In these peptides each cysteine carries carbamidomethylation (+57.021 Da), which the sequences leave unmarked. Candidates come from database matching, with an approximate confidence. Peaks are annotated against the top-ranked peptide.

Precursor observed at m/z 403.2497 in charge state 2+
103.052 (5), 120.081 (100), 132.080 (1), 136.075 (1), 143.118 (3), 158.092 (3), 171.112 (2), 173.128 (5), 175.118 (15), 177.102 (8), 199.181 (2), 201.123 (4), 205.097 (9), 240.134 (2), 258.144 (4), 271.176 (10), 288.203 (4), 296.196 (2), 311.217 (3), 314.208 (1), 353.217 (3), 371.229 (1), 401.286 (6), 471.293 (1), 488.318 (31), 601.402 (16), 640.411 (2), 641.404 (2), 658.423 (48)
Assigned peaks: 120.08 Imm-F, 143.12 int. GL-CO, 158.09 y1-NH3, 171.11 int. GL, 173.13 int. LS-CO, 175.12 y1, 177.10 a2, 201.12 int. LS, 205.10 b2, 240.13 int. GLS-H2O, 258.14 int. GLS, 271.18 y2-NH3, 288.20 y2, 296.20 int. LSI-H2O, 314.21 int. LSI, 371.23 int. GLSI, 401.29 y3, 471.29 y4-NH3, 488.32 y4, 601.40 y5, 640.41 y6-H2O, 658.42 y6
Call: FGLSIIR 0.99
Elemental formula: C38H64N10O9
Mass error: -1.1 ppm
Explained intensity: 94%
Bond coverage: 6 of 6
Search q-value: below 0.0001
Neutral mass: 804.485 Da
Order taken from the database: none

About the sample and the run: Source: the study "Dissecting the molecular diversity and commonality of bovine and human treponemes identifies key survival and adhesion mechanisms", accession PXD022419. Sample details: material: cell pellet. Digestion enzyme: trypsin. Mass spectrometer used: Q Exactive.